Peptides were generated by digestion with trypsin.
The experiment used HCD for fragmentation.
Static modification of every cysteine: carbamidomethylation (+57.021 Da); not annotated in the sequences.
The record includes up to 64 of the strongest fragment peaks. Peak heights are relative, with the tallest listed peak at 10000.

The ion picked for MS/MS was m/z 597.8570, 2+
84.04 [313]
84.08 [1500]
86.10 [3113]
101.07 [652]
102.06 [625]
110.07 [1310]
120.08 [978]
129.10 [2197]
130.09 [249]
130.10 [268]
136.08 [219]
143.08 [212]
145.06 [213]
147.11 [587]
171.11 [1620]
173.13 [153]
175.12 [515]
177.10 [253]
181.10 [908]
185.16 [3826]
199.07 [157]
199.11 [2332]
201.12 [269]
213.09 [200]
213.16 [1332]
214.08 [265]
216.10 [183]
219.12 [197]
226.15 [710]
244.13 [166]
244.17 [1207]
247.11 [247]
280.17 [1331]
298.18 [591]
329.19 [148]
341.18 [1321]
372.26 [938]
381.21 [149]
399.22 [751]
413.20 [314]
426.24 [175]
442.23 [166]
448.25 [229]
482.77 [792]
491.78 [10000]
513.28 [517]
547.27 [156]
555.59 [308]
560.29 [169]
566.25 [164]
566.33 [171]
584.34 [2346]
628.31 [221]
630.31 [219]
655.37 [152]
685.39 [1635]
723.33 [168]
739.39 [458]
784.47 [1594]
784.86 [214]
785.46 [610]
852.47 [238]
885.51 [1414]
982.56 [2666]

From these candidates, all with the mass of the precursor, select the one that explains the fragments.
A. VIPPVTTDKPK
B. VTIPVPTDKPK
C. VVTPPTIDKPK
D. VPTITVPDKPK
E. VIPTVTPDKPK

Choice E, VIPTVTPDKPK.

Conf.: 99%
Annotation: [(147.11, "y1"), (244.17, "y2"), (372.26, "y3"), (584.34, "y5"), (685.39, "y6"), (885.51, "y8"), (982.56, "y9"), (491.78, "y9++"), (213.16, "b2"), (129.10, "y1-H2O"), (130.09, "y1-NH3"), (226.15, "y2-H2O"), (566.33, "y5-H2O"), (482.77, "y9-H2O++"), (185.16, "a2"), (171.11, "int(PT-CO)"), (173.13, "int(TV-CO)"), (181.10, "int(PT-H2O)"), (199.11, "int(PT)"), (201.12, "int(TV)"), (213.09, "int(PD)"), (244.13, "int(DK)"), (280.17, "int(PTV-H2O)"), (298.18, "int(PTV)"), (341.18, "int(PDK)"), (399.22, "int(PTVT)"), (413.20, "int(VTPD)"), (442.23, "int(TPDK)"), (84.08, "Imm-K-NH3"), (86.10, "Imm-L/I")]